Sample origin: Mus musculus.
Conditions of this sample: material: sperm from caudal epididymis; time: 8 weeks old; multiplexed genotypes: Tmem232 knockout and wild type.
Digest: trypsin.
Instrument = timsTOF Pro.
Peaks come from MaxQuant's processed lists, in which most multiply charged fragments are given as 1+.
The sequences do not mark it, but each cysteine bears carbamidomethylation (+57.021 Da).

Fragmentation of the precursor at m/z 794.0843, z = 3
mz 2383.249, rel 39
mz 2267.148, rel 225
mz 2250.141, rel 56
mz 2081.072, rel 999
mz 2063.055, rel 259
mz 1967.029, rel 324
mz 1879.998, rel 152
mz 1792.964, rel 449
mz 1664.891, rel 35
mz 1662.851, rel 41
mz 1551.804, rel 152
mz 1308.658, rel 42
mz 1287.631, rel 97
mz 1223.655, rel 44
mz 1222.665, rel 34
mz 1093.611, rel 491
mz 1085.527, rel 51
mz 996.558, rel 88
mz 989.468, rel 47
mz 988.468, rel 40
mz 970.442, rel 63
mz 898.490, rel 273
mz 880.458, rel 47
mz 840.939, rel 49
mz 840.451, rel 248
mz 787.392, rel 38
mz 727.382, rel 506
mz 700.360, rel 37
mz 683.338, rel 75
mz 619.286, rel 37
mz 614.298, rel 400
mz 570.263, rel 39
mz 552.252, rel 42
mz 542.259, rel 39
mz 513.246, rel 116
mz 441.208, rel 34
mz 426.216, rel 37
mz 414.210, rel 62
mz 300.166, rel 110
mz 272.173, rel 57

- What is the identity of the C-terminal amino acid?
  That is arginine (R).

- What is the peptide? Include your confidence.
  IWNSSLQSNKEPVGILTSNHR, probability 99%

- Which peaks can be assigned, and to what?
  2081.072 y19, 727.382 y6, 1093.611 y10, 1792.964 y16, 614.298 y5, 1967.029 y18, 2063.055 y19-H2O, 840.451 y15(2+), 2267.148 y20, 1551.804 y14, 1879.998 y17, 513.246 y4, 300.166 b2, 1287.631 b11, 996.558 y9, 414.210 b3, 272.173 a2, 2250.141 y20-NH3, 880.458 y8-NH3, 1662.851 y15-NH3, 570.263 b5-H2O, 426.216 y3, 1222.665 y11

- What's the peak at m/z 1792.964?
  The annotation at m/z 1792.964 is y16, which stands for the last 16 residues (LQSNKEPVGILTSNHR), charge 1+.